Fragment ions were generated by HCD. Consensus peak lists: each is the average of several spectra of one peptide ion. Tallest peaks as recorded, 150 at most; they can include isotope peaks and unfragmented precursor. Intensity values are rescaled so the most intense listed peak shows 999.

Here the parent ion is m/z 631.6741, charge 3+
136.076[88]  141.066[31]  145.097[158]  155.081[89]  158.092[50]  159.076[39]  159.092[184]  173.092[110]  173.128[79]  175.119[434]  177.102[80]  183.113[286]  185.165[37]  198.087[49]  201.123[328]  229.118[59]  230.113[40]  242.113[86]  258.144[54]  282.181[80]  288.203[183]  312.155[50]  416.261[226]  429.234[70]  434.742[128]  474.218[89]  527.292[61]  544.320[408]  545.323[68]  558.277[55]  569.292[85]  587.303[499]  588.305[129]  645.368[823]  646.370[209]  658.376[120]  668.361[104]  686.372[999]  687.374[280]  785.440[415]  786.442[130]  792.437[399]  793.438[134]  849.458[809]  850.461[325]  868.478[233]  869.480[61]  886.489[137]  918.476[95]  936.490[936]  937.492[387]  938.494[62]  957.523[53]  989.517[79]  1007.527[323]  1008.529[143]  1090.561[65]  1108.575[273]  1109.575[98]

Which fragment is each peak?
686.372 [b6], 936.490 [y8], 645.368 [y5], 849.458 [y7], 587.303 [b5], 175.119 [y1], 785.440 [b7], 544.320 [y4], 792.437 [y6], 937.492 [y8 M+1], 201.123 [int. VT], 850.461 [y7 M+1], 1007.527 [y9], 183.113 [int. VT-H2O], 687.374 [b6 M+1], 1108.575 [y10], 868.478 [b8-H2O], 416.261 [y3], 646.370 [y5 M+1], 288.203 [y2], 145.097 [int. TA-CO], 1008.529 [y9 M+1], 886.489 [b8], 793.438 [y6 M+1], 786.442 [b7 M+1], 588.305 [b5 M+1], 434.742 [b8-H2O++], 658.376 [a6], 173.092 [int. TA], 668.361 [b6-H2O], 1109.575 [y10 M+1], 918.476 [y8-H2O], 155.081 [int. TA-H2O], 474.218 [b4], 569.292 [b5-H2O], 989.517 [y9-H2O], 173.128 [int. VT-CO], 429.234 [int. DTLV], 545.323 [y4 M+1], 1090.561 [y10-H2O], 938.494 [y8 M+2], 527.292 [y4-NH3], 869.480 [b8-H2O M+1], 258.144 [b2], 957.523 [b9], 158.092 [y1-NH3], 230.113 [int. TQ], 159.076 [int. AS], 141.066 [int. AS-H2O]

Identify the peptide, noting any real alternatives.
KEDTLVVTASGFTQQLR
Estimated confidence: almost certain

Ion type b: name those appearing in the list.
b2, b4, b5, b6, b7, b8 and b9.

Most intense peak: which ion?
Ion b6 is the peak at m/z 686.372: the first 6 residues (KEDTLV), charge 1+.

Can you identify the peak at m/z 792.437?
The signal at m/z 792.437 corresponds to y6, namely the last 6 residues (FTQQLR), charge 1+.